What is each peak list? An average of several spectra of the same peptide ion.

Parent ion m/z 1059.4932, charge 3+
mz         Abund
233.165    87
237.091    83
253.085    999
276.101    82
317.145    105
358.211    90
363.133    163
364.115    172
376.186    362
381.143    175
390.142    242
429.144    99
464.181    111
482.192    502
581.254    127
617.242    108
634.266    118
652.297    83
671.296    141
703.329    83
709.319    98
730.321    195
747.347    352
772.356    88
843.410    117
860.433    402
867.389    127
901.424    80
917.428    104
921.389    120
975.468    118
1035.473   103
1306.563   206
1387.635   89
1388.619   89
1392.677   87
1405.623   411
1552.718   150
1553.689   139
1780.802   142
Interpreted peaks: 253.085 -> y2 | 381.143 -> y3 | 482.192 -> y4 | 581.254 -> y5 | 652.297 -> y6 | 709.319 -> y7 | 867.389 -> y9 | 276.101 -> b3 | 390.142 -> b4 | 634.266 -> b6 | 747.347 -> b7 | 860.433 -> b8 | 975.468 -> b9 | 1306.563 -> b12 | 1405.623 -> b13 | 1780.802 -> b16 | 317.145 -> y3-CH4SO | 363.133 -> y3-H2O | 364.115 -> y3-NH3 | 464.181 -> y4-H2O | 617.242 -> b6-NH3 | 730.321 -> b7-NH3 | 843.410 -> b8-NH3 | 358.211 -> int(PFL) | 376.186 -> int(FID)
Proposed peptide: SGMNPFLLDSEDVFIDLLTDSGTGAVTQSM(+15.99) [0.99]
Modified residues: oxidation on M30
Calculated monoisotopic mass: 3175.4577 Da
Share of listed intensity explained: 78%
Backbone bonds with an ion: 16 of 29
Source protein: Tryptophanase (tnaA, P0A853)

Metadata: Organism(s): Escherichia coli. The fragments were produced by HCD.